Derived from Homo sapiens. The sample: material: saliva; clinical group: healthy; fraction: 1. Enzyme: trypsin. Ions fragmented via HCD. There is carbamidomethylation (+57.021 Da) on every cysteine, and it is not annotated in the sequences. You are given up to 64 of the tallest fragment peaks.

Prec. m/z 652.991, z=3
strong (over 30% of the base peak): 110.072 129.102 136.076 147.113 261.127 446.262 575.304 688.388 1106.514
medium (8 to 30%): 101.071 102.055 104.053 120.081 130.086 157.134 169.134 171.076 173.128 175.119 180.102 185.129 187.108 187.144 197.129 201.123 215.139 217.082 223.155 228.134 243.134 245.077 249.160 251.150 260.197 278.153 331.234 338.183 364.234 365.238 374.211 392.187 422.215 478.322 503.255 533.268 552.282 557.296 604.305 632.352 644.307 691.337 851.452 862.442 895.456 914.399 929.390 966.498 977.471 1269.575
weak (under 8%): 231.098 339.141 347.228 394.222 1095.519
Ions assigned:
y1+: 147.113
y2+: 260.197
y3+: 331.234
y4+: 446.262
y5+: 575.304
y6+: 688.388
y7+: 851.452
y9+: 1095.519
b2+: 228.134
b4+: 422.215
b6+: 632.352
b8+: 862.442
b9+: 977.471
b10+: 1106.514
b11+: 1269.575
y1-H2O+: 129.102
y1-NH3+: 130.086
y5-H2O+: 557.296
a4+: 394.222
internal AL-CO: 157.134
internal AL: 185.129
internal IT-CO: 187.144
internal IT-H2O: 197.129
internal IT: 215.139
internal ED-CO: 217.082
internal TE: 231.098
internal LE: 243.134
internal ED: 245.077
immonium E: 102.055
immonium H: 110.072
immonium Y: 136.076
Suggested sequence: LNGHPITEDEYLEN(deam)ALK
How sure: 99%
Calculated mass: 1955.9476 Da | Backbone bonds with an ion: 12 of 16 | From protein: Guanylate-binding protein 6 (GBP6, Q6ZN66) | Position in protein: 189-205 | Measured neutral mass: 1955.951 Da